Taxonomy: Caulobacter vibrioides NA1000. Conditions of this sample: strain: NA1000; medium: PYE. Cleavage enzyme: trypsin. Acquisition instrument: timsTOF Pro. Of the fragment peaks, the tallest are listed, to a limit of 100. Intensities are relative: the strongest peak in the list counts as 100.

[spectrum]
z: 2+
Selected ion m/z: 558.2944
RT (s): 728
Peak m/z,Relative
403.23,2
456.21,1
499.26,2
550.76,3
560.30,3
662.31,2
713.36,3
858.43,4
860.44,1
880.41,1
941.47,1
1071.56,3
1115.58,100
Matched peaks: 403.23 y3, 499.26 y9-NH3²⁺, 662.31 y6, 713.36 b7, 858.43 y8, 941.47 b9, 1115.58 parent
Top candidate: TRPVSGDLDR (0.90)
PTMs: none | Chemical formula: C45H78N16O17 | Error: +1.0 ppm | Explained intensity: 89% | From protein: Toxin ParE3 (parE3, Q9A4S4) | Protein's organism: Caulobacter vibrioides | Neutral mass: 1114.574 Da | Residues the ladder does not order: T1-R2, P3-V4, S5-D7, L8-D9